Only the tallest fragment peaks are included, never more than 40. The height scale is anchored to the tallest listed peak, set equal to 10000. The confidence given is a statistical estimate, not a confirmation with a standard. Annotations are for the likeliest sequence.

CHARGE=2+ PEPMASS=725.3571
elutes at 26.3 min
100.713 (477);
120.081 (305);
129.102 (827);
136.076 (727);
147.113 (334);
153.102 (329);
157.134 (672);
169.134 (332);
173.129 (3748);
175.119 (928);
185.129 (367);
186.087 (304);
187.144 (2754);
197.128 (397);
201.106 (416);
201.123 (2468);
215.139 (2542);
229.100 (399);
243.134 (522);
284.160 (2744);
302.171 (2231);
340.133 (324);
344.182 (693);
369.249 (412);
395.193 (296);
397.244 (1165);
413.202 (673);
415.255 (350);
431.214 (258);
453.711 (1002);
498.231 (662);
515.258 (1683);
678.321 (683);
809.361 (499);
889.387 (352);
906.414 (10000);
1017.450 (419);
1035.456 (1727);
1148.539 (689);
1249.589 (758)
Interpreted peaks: immonium Y = 136.08 | a2 = 173.13 | y1 = 175.12 | internal-IT-CO = 187.14 | internal-IT-H2O = 197.13 | internal-PM-CO = 201.11 | b2 = 201.12 | internal-IT = 215.14 | internal-PM = 229.10 | internal-LE = 243.13 | b3-H2O = 284.16 | b3 = 302.17 | internal-TLE = 344.18 | b4-H2O = 397.24 | b4 = 415.26 | y7++ = 453.71 | y5 = 678.32 | y6 = 809.36 | y7-NH3 = 889.39 | y7 = 906.41 | y8-H2O = 1017.45 | y8 = 1035.46 | y9 = 1148.54 | y10 = 1249.59
Potential peptides:
* SITLEPMNPYER | 0.99
Modified residues: none; Molecular formula: C63H100N16O21S; Calculated mass: 1448.6970 Da; Cleavages seen: 7 of 11; Protein: RNA-binding protein KhpB (jag, L7VW09); Position in protein: 164-175; Organism: Thermoclostridium stercorarium; Order not shown by the fragments: S1-I2, N8-E11

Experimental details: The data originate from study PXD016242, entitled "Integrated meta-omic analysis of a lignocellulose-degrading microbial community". Sample details: organism: SEM1b microbial consortium (Ruminiclostridium thermocellum, Coprothermobacter proteolyticus, Methanothermobacter thermautotrophicus and others); material: cells from culture; medium: spruce cellulose medium; time: 13 h. The sample was digested using trypsin. MS/MS on Q Exactive, fragmentation by HCD.